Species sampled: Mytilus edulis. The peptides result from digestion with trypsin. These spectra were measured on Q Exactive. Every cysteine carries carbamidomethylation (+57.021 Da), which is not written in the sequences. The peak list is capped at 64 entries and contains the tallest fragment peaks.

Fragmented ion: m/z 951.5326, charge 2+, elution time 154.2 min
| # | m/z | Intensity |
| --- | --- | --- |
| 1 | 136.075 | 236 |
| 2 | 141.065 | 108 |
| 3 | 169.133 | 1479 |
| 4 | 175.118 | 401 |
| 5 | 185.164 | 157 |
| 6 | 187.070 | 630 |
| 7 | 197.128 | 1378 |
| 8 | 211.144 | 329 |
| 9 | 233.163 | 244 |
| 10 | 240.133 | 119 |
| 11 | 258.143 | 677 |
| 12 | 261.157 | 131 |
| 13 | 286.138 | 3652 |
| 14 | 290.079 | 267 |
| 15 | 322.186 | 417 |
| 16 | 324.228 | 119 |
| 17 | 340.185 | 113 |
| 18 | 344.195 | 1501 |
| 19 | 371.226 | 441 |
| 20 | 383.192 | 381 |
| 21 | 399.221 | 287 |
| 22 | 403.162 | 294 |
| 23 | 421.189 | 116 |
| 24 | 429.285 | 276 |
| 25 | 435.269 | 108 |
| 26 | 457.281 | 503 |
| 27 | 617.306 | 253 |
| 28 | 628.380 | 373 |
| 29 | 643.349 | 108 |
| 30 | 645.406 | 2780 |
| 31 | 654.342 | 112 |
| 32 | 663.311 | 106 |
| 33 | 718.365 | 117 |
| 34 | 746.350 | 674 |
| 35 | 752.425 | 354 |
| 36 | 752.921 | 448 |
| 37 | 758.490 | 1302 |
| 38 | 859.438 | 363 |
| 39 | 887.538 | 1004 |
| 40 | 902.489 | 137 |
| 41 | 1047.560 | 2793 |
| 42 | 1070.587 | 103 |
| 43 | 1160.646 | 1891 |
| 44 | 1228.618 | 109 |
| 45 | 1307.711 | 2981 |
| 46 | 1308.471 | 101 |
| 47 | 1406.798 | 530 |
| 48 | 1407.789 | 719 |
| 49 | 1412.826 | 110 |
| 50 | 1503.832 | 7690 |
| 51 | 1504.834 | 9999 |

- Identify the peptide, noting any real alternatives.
  - ADVIPVFLCEIPLLFR	very strong, 99%

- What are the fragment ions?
  169.133 [internal PV-28]; 175.118 [y1]; 187.070 [b2]; 197.128 [internal PV]; 211.144 [internal IP]; 233.163 [internal FL-28]; 258.143 [a3]; 261.157 [internal FL]; 286.138 [b3]; 290.079 [internal CE]; 322.186 [y2]; 324.228 [internal IPL]; 340.185 [internal EIP]; 344.195 [internal PVF]; 371.226 [a4]; 399.221 [b4]; 403.162 [internal LCE]; 421.189 [internal FLC]; 435.269 [y3]; 457.281 [internal IPVF]; 617.306 [internal PVFLC]; 628.380 [y5-17]; 645.406 [y5]; 746.350 [internal PVFLCE]; 752.425 [y12^2+]; 752.921 [y12^2+ 13C]; 758.490 [y6]; 887.538 [y7]; 1047.560 [y8]; 1160.646 [y9]; 1307.711 [y10]; 1503.832 [y12]; 1504.834 [y12 13C]

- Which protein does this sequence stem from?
  4-hydroxybutyrate coenzyme A transferase (MEDL_55371, A0A8S3UIK1), residues 119 to 134 (shared; other genes: 1).

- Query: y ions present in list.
  y1, y2, y3, y5, y6, y7, y8, y9, y10 and y12.

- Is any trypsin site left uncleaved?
  None.